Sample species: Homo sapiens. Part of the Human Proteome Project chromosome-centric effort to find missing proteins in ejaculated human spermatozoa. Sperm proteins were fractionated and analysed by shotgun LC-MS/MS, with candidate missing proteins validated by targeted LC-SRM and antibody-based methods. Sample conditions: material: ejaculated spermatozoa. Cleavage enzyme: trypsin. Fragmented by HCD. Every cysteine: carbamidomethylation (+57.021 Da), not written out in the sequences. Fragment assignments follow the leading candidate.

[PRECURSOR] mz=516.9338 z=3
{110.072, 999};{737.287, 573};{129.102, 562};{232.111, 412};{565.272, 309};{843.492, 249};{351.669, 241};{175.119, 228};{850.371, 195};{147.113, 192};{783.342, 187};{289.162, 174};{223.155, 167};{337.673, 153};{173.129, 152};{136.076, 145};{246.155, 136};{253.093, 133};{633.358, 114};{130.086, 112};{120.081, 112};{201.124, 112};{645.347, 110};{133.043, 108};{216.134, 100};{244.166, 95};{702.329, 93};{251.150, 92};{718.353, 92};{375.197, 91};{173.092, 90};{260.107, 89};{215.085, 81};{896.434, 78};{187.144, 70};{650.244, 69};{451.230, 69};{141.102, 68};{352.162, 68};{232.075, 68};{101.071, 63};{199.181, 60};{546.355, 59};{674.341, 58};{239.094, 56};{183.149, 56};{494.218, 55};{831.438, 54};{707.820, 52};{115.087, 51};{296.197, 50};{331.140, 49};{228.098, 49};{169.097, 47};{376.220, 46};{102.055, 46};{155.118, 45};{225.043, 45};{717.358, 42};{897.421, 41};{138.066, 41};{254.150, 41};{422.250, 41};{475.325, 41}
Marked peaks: y1-H2O+ 129.102, y1-NH3+ 130.086, a1+ 133.043, y1+ 147.113, y2-NH3+ 201.124, a2+ 232.111, b2+ 260.107, b3+ 331.140, y4+ 376.220, y9++ 422.250, y7+ 633.358, y13++ 645.347, y9+ 843.492
ID: CVACSKPISGLTGAK, 0.90
Formula: C64H113N19O21S2; Calculated monoisotopic mass: 1547.7800 Da; Precursor mass error: -0.3 ppm; Share of listed intensity explained: 26%; Bond coverage: 6 of 14; Protein: Four and a half LIM domains protein 5 (FHL5, Q5TD97); Location: 222-236; Measured neutral mass: 1547.780 Da; Order not shown by the fragments: C1-V2, C4-K6, P7-I8, S9-L11, T12-A14